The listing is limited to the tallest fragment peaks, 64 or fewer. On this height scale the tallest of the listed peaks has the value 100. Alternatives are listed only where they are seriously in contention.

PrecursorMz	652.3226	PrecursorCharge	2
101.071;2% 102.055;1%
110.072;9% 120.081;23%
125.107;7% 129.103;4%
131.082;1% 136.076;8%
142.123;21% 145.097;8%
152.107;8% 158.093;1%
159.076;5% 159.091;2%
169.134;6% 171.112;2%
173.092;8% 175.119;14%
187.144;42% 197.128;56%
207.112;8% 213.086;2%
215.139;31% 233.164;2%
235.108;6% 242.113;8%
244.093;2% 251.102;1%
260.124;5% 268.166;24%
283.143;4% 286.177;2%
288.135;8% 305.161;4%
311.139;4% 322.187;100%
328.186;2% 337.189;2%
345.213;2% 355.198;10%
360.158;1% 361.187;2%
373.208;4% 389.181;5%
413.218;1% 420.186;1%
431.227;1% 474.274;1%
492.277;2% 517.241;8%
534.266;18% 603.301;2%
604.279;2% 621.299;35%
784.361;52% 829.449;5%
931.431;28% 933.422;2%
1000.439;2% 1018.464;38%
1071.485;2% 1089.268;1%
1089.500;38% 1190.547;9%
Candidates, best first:
1. LTASFYSPDFR [99%]
Modifications: none
Theoretical neutral mass: 1302.6245 Da
Error: +4.7 ppm
Intensity explained: 86%
Cleavages seen: 9 of 10
Measured neutral mass: 1302.631 Da
Ions assigned:
m/z 175.119: y1
m/z 322.187: y2
m/z 534.266: y4
m/z 621.299: y5
m/z 784.361: y6
m/z 931.431: y7
m/z 1018.464: y8
m/z 1089.500: y9
m/z 1190.547: y10
m/z 215.139: b2
m/z 286.177: b3
m/z 373.208: b4
m/z 158.093: y1-17
m/z 305.161: y2-17
m/z 420.186: y3-17
m/z 517.241: y4-17
m/z 604.279: y5-17
m/z 1071.485: y9-18
m/z 197.128: b2-18
m/z 268.166: b3-18
m/z 355.198: b4-18
m/z 187.144: a2
m/z 345.213: a4
m/z 131.082: int AS-28
m/z 145.097: int TA-28
m/z 159.076: int AS
m/z 173.092: int TA
m/z 207.112: int SF-28
m/z 213.086: int PD
m/z 235.108: int SF
m/z 242.113: int TAS-18
m/z 251.102: int YS
m/z 260.124: int TAS
m/z 283.143: int FY-28
m/z 311.139: int FY
m/z 360.158: int PDF
m/z 120.081: immonium F
m/z 136.076: immonium Y

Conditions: Derived from Xenopus laevis. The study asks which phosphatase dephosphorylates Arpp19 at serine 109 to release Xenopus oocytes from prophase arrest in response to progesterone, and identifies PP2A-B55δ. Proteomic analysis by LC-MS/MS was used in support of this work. Proteins were cut into peptides with trypsin. Acquisition was done on Q Exactive Plus.